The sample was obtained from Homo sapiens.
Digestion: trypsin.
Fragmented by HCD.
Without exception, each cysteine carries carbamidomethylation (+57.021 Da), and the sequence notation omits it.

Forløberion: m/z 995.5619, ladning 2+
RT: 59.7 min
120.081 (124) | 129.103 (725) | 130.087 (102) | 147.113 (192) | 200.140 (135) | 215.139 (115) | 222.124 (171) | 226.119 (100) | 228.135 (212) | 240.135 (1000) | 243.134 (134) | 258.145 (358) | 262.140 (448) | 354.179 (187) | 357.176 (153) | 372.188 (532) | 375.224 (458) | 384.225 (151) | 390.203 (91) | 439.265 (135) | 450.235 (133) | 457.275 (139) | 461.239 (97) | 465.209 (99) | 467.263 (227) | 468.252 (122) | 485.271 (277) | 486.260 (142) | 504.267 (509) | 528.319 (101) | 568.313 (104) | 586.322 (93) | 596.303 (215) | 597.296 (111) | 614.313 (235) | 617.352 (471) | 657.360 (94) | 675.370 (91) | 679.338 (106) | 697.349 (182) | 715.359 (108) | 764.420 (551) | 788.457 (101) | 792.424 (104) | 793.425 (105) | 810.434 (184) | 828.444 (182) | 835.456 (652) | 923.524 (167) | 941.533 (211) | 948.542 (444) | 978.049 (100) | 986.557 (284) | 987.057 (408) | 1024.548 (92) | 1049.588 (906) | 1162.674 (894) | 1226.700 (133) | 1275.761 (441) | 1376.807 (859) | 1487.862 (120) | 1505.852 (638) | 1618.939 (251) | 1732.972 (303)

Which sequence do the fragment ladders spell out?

The precursor has m/z 995.5619 and charge 2+, which gives a neutral mass of 1989.109 Da.

We read the y series from the C-terminus, starting from water plus a proton (19.018):
y1 147.113: +128.095 = K
y2 262.140: +115.027 = D
y3 375.224: +113.084 = L/I
y4 504.267: +129.043 = E
y5 617.352: +113.085 = L/I
y6 764.420: +147.068 = F
y7 835.456: +71.036 = A
y8 948.542: +113.086 = L/I
y9 1049.588: +101.046 = T
y10 1162.674: +113.086 = L/I
y11 1275.761: +113.087 = L/I
y12 1376.807: +101.046 = T
y13 1505.852: +129.045 = E
y14 1618.939: +113.087 = L/I
y15 1732.972: +114.033 = N
Final y -> MH+: 257.14 = possibly E + K, or R + T

b series, N-terminal end first, starting from the mass of a proton (1.007):
b2 258.145: +257.138 = possibly E + K, or R + T
b3 372.188: +114.043 = N
b4 485.271: +113.083 = L/I
b5 614.313: +129.042 = E
b6 715.359: +101.046 = T
b7 828.444: +113.085 = L/I
b8 941.533: +113.089 = L/I
b ion 1226.700: +285.167 = possibly V + W

Combined: <gap 257.138>NLETLLTLAFLELDK. These steps give only the mass of each gap. I and L are not distinguished.

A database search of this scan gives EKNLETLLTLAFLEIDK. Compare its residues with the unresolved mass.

EK accounts for the 257.138 gap (calc. 257.138).
Total: 1989.103 Da calculated, 1989.109 Da from the precursor.

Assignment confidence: very high, 99%
Matched peaks: [(120.081, "imm F"), (129.103, "y(1)-H2O+"), (130.087, "y(1)-NH3+"), (147.113, "y(1)+"), (200.140, "internal NL-CO"), (215.139, "internal TL"), (228.135, "internal NL"), (240.135, "b(2)-H2O+"), (243.134, "internal LE"), (258.145, "b(2)+"), (262.140, "y(2)+"), (354.179, "b(3)-H2O+"), (357.176, "internal NLE"), (372.188, "b(3)+"), (375.224, "y(3)+"), (390.203, "internal FLE"), (457.275, "a(4)+"), (461.239, "internal AFLE"), (467.263, "b(4)-H2O+"), (485.271, "b(4)+"), (486.260, "y(4)-H2O+"), (504.267, "y(4)+"), (586.322, "a(5)+"), (596.303, "b(5)-H2O+"), (614.313, "b(5)+"), (617.352, "y(5)+"), (697.349, "b(6)-H2O+"), (715.359, "b(6)+"), (764.420, "y(6)+"), (810.434, "b(7)-H2O+"), (828.444, "b(7)+"), (835.456, "y(7)+"), (923.524, "b(8)-H2O+"), (941.533, "b(8)+"), (948.542, "y(8)+"), (986.557, "precursor-H2O++"), (987.057, "precursor-H2O++ isotope"), (1049.588, "y(9)+"), (1162.674, "y(10)+"), (1226.700, "b(11)+"), (1275.761, "y(11)+"), (1376.807, "y(12)+"), (1505.852, "y(13)+"), (1618.939, "y(14)+"), (1732.972, "y(15)+")]